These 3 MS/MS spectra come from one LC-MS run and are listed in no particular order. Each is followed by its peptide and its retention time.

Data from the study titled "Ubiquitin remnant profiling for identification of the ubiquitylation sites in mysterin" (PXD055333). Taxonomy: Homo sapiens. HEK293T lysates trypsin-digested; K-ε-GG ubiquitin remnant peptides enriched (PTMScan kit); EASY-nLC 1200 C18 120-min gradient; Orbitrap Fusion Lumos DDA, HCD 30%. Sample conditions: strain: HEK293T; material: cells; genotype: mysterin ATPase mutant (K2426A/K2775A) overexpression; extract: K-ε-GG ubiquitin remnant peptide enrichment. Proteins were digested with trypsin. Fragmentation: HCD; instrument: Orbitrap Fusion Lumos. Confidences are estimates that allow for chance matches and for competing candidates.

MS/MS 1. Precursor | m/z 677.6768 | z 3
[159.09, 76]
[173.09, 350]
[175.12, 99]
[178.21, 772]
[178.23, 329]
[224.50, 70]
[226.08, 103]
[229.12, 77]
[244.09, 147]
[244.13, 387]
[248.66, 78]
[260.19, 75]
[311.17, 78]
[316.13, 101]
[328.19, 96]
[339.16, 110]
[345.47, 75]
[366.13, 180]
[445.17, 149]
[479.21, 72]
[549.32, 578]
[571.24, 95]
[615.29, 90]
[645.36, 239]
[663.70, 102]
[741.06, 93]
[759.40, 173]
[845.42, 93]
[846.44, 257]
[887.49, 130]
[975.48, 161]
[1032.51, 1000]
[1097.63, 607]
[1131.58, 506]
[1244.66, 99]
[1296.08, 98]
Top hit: TAAVWEEIVGESNDK[+114.0429]LR [99%]
Fragment assignments:
- y1 +R, 175.12
- y4 +DK[+114.0429]L, 645.36
- y5 +N, 759.40
- y6 +S, 846.44
- y7 +E, 975.48
- y8 +G, 1032.51
- y9 +V, 1131.58
- y10 +I, 1244.66
- b2 +TA, 173.09
- b3 +A, 244.13
- int. WE, 316.13
- int. WEE, 445.17
- W immonium, 159.09
RT: 77.1 min

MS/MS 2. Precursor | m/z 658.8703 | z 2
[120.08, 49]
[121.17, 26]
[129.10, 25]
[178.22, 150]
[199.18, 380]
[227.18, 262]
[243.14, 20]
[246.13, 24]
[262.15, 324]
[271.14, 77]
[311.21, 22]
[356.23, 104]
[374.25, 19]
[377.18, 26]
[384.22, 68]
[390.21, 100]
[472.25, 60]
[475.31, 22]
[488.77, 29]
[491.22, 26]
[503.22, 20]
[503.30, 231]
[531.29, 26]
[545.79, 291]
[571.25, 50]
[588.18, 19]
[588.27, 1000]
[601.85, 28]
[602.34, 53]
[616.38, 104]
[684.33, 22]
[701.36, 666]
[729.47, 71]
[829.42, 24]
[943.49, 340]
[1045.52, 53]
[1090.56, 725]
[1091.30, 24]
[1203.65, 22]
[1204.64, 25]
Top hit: IIFK[+114.0429]LPNDSR [99%]
Fragment assignments:
- y2 +SR, 262.15
- y3 +D, 377.18
- y4 +N, 491.22
- y5 +P, 588.27
- y6 +L, 701.36
- y7 +K[+114.0429], 943.49
- y7++, 472.25
- y8 +F, 1090.56
- y8++, 545.79
- y9 +I, 1203.65
- b2 +II, 227.18
- b3 +F, 374.25
- b4 +K[+114.0429], 616.38
- b5 +L, 729.47
- y5-NH3, 571.25
- y6-NH3, 684.33
- b3-H2O, 356.23
- a2, 199.18
- int. FK[+114.0429], 390.21
- int. IFK[+114.0429], 503.30
- F immonium, 120.08
RT: 60.1 min

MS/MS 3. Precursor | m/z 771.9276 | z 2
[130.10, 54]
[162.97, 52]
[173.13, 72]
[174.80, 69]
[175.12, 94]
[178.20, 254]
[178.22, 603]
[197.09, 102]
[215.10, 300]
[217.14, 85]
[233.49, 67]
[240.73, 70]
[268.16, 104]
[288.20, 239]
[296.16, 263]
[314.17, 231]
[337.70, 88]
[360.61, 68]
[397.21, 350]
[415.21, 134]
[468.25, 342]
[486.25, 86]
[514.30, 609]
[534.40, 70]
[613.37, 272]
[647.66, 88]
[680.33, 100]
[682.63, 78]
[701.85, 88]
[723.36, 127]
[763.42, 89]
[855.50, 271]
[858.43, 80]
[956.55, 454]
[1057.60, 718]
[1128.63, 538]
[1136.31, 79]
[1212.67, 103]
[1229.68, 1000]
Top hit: [+42.0106]-ATVTATTK[+114.0429]VPEIR [99%]
Fragment assignments:
- y1 +R, 175.12
- y2 +I, 288.20
- y4 +PE, 514.30
- y5 +V, 613.37
- y6 +K[+114.0429], 855.50
- y7 +T, 956.55
- y8 +T, 1057.60
- y9 +A, 1128.63
- y10 +T, 1229.68
- b2 +[+42.0106]-AT, 215.10
- b3 +V, 314.17
- b4 +T, 415.21
- b5 +A, 486.25
- b2-H2O, 197.09
- b3-H2O, 296.16
- b4-H2O, 397.21
- b5-H2O, 468.25
- precursor-NH3++, 763.42
RT: 62.9 min